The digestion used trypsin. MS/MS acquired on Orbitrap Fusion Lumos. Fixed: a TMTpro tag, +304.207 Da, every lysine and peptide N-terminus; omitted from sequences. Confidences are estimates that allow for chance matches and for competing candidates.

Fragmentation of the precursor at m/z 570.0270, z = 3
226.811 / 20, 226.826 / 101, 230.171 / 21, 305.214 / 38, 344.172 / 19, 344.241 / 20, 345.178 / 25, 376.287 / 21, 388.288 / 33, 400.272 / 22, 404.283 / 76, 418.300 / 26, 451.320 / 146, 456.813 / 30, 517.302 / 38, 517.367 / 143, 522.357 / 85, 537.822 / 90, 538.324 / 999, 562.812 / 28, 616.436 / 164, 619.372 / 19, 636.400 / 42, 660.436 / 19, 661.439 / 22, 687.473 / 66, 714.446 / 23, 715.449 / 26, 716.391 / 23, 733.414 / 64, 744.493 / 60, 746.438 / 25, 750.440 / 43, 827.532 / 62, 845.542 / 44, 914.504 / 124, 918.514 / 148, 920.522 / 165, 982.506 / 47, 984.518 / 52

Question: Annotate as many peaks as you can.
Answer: 305.214 -> intact tag; 376.287 -> a1; 404.283 -> b1; 451.320 -> y1; 517.367 -> b2; 522.357 -> y2; 616.436 -> b3; 619.372 -> y3-NH3; 636.400 -> y3; 687.473 -> b4; 733.414 -> y4-NH3; 744.493 -> b5; 750.440 -> y4; 827.532 -> b6-H2O; 845.542 -> b6

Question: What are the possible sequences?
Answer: VLVAGTLNNAK (0.99)

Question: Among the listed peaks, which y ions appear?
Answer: y1, y2, y3 and y4.

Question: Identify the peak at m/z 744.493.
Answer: The ion observed at m/z 744.493 is b5. It represents the first 5 residues (VLVAG), charge 1+.

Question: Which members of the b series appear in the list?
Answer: b1, b2, b3, b4, b5 and b6.